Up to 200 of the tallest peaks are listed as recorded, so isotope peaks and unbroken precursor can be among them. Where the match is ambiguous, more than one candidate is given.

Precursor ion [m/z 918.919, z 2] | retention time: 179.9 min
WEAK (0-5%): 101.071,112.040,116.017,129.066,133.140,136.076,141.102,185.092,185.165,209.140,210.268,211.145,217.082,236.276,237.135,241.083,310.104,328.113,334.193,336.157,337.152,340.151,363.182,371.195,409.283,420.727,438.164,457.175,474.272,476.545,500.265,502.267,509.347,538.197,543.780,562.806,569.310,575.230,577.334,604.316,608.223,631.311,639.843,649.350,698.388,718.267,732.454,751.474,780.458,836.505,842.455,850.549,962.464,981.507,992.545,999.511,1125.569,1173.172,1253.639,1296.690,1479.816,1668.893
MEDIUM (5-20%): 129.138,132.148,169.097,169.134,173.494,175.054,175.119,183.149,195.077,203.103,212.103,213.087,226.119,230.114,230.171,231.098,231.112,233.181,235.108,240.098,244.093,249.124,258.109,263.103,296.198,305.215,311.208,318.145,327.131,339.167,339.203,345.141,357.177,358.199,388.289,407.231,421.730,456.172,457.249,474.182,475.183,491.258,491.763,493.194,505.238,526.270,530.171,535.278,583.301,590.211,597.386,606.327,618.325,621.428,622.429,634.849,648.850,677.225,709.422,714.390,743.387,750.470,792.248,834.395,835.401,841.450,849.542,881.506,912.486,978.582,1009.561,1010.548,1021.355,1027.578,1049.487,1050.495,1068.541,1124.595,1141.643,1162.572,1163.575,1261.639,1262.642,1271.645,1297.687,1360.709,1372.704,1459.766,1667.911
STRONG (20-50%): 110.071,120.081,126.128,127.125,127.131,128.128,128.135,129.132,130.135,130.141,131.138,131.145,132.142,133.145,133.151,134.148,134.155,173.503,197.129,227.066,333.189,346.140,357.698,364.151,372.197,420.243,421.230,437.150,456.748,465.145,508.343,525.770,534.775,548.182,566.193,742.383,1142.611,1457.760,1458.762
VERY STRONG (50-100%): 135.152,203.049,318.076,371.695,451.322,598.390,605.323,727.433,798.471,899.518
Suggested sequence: [+42.0106]-C[+57.0215]DFTEDQTAEFK[+304.2071], 0.99
Chemical formula: C73[13C]7H118N16[15N]2O29S | Intensity explained: 49% | Bonds covered: 11 of 11 | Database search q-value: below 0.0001 | Source protein: Myosin light polypeptide 6 (Myl6, Q60605) | Location: 2-13 | Protein's organism: Mus musculus | Order taken from the database: none
Labelled peaks: imm Q 101.071 | imm F 120.081 | reporter ion 126.128 | reporter ion 127.125 | reporter ion 127.131 | reporter ion 128.128 | reporter ion 128.135 | reporter ion 129.132 | reporter ion 129.138 | reporter ion 130.135 | reporter ion 130.141 | reporter ion 131.138 | reporter ion 131.145 | reporter ion 132.142 | reporter ion 132.148 | reporter ion 133.140 | reporter ion 133.145 | reporter ion 133.151 | reporter ion 134.148 | reporter ion 134.155 | reporter ion 135.152 | a1+ 175.054 | b1+ 203.049 | intact tag 305.215 | b2+ 318.076 | internal-DQT-H2O 327.131 | internal-DQT 345.141 | internal-DFT-H2O 346.140 | internal-DFT 364.151 | a3+ 437.150 | y1+ 451.322 | b3+ 465.145 | internal-TEDQ 474.182 | internal-DFTE 493.194 | a4+ 538.197 | b4-H2O+ 548.182 | y7-H2O++ 562.806 | b4+ 566.193 | y2+ 598.390 | b5-H2O+ 677.225 | y3-H2O+ 709.422 | y3+ 727.433 | y4-H2O+ 780.458 | b6-H2O+ 792.248 | y4+ 798.471 | y5-H2O+ 881.506 | y5+ 899.518 | y6-H2O+ 1009.561 | y6-NH3+ 1010.548 | b8-H2O+ 1021.355 | y6+ 1027.578 | y7-H2O+ 1124.595 | y7-NH3+ 1125.569 | y7+ 1142.611 | y8-H2O+ 1253.639 | y8+ 1271.645 | y9+ 1372.704

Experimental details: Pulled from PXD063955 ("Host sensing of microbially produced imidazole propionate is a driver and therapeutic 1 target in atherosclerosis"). The sample under study is from Mus musculus. Protease: trypsin. How were the spectra acquired? On Orbitrap Fusion, using HCD.